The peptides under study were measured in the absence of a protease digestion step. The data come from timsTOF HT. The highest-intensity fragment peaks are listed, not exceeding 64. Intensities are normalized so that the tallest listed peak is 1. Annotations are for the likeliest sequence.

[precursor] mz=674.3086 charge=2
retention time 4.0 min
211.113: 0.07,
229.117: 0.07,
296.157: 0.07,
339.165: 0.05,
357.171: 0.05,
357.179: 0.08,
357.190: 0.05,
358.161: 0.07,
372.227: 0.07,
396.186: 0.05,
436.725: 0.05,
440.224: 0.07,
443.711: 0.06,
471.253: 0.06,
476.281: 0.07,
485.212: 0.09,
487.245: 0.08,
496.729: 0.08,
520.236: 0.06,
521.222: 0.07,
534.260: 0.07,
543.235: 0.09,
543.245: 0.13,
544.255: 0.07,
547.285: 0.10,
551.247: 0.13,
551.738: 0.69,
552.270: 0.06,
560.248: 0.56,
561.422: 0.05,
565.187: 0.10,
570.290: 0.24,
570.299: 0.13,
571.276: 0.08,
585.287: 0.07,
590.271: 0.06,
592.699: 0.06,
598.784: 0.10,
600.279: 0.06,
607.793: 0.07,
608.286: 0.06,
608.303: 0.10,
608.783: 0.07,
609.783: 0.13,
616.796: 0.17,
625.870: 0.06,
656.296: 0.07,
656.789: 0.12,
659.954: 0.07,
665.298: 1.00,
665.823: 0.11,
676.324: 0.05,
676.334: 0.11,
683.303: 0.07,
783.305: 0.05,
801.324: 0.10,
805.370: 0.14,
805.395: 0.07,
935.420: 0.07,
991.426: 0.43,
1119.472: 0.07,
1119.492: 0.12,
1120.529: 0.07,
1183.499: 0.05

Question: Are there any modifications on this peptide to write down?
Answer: Negative.

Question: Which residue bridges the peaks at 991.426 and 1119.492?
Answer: That is a gap of 128.066, so it matches glutamine (Q) (residue mass 128.059).

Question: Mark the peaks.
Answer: 547.285 is y4 | 676.324 is y5 | 805.370 is y6 | 991.426 is y8 | 1119.492 is y9 | 560.248 is y9²⁺ | 609.783 is y10²⁺ | 229.117 is b2 | 357.179 is b3 | 543.245 is b5 | 801.324 is b7 | 607.793 is b10²⁺ | 551.247 is y9-H2O²⁺ | 551.738 is y9-NH3²⁺ | 339.165 is b3-H2O | 396.186 is b4-H2O | 783.305 is b7-H2O | 534.260 is b9-H2O²⁺ | 598.784 is b10-H2O²⁺ | 665.298 is p-H2O²⁺

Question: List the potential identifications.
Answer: EVQGEEEKRED
Conf.: 0.99